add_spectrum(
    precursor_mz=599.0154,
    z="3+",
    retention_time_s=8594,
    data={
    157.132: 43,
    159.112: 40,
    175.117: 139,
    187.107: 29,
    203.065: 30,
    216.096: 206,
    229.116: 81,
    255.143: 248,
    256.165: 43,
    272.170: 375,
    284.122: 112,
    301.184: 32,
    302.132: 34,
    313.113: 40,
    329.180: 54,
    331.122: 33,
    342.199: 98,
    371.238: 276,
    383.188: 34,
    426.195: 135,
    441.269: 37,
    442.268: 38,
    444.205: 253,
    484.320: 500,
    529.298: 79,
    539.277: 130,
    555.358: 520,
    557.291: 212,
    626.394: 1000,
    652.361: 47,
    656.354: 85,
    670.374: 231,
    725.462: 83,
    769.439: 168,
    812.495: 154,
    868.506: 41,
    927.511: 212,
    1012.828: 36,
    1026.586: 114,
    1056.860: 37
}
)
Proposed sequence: none found

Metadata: Sample origin: Nitrospira marina Nb-295. Filtered fixed cells lysed in SDS buffer; tube-gel trypsin digestion with reduction/alkylation; nanoLC C18 160 min gradient on Q Exactive Orbitrap, data-dependent top 15 MS/MS, m/z 380-1580. The sample: strain: Nb-295; material: cells. Protease for the digest: trypsin. Instrument of acquisition: Q Exactive.